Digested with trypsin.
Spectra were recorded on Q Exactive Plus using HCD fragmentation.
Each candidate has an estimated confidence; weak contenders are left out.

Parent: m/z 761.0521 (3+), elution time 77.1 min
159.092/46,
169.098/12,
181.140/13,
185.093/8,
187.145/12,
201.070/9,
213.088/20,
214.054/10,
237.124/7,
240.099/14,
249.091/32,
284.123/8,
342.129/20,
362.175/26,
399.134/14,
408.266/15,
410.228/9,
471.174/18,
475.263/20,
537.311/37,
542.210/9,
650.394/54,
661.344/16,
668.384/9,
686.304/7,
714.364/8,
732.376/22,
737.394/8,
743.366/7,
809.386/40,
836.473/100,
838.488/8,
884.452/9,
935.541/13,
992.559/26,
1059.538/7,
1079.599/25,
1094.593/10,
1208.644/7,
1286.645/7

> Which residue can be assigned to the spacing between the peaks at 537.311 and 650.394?
Measured gap 113.083 versus residue mass 113.084: a match to leucine or isoleucine (L/I).

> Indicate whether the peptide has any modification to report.
Yes. The peptide carries the following: oxidation on M2 and a heavy SILAC label on R19.

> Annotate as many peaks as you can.
159.092 [imm(W)], 169.098 [int AP], 181.140 [y1], 185.093 [b2-CH4SO], 213.088 [int PD], 249.091 [b2], 284.123 [int APD], 342.129 [int PDE], 362.175 [b3], 408.266 [y3], 410.228 [y6-NH3^2], 471.174 [int PDEE], 475.263 [b4], 537.311 [y4], 650.394 [y5], 661.344 [b5], 714.364 [b6-H2O], 732.376 [b6], 836.473 [y6], 935.541 [y7], 992.559 [y8], 1079.599 [y9], 1208.644 [y10]

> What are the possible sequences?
{"TM[Oxidation]ILWAPDEESGVWLEQVR[Label:13C(6)]": "99%"}

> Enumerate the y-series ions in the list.
y1, y3, y4, y5, y6, y7, y8, y9 and y10.

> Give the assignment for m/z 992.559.
m/z 992.559 is assigned as y8, that is, the last 8 residues (GVWLEQVR), charge 1+.

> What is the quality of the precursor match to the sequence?
The m/z should be 761.0470 in theory, so the error is +6.7 ppm.

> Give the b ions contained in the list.
b2, b3, b4, b5 and b6.